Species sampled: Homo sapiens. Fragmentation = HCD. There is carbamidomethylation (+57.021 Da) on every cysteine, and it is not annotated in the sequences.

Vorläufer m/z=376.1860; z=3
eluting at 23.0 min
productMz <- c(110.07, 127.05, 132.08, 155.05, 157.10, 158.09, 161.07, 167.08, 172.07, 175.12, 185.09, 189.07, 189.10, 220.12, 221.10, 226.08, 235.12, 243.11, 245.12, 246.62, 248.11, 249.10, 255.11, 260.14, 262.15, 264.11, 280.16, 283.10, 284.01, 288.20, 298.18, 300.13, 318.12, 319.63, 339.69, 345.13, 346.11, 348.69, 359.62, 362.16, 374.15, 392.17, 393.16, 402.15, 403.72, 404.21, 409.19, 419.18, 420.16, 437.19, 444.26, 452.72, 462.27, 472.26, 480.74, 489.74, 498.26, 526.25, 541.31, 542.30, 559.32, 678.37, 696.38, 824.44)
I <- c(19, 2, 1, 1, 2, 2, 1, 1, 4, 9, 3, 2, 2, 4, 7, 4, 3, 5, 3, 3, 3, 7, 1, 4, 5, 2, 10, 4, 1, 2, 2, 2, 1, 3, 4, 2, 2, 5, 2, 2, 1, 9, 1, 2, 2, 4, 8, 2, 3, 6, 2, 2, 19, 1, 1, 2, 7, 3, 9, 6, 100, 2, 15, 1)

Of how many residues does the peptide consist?
10 residues.

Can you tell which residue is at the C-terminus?
Residue: arginine (R).

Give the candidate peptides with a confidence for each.
MGNQHPSISR
Assignment confidence: near certain, 99%

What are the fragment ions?
imm. H at 110.07 | internal-PS-28 at 157.10 | y(1)-17 at 158.09 | a(2) at 161.07 | internal-PS-18 at 167.08 | internal-GN at 172.07 | y(1) at 175.12 | internal-PS at 185.09 | b(2) at 189.07 | internal-HP at 235.12 | internal-NQ at 243.11 | y(2)-17 at 245.12 | y(2) at 262.15 | y(5)(2+) at 280.16 | internal-PSI at 298.18 | y(6)-18(2+) at 339.69 | y(6)(2+) at 348.69 | y(7)-18(2+) at 403.72 | y(7)-17(2+) at 404.21 | internal-GNQH at 437.19 | y(4)-18 at 444.26 | y(4) at 462.27 | y(9)-17(2+) at 489.74 | y(9)(2+) at 498.26 | y(5)-18 at 541.31 | y(5) at 559.32 | y(6)-18 at 678.37 | y(6) at 696.38 | y(7) at 824.44

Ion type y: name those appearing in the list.
y1, y2, y4, y5, y6, y7 and y9.

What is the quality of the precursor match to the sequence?
The mass error is +1.1 ppm, as the calculated m/z is 376.1856.

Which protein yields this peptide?
BAG family molecular chaperone regulator 5 (BAG5, Q9UL15), residues 3 to 12.

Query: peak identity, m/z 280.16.
At m/z 280.16 the ion is y(5)(2+), which denotes the last 5 residues (PSISR), charge 2+.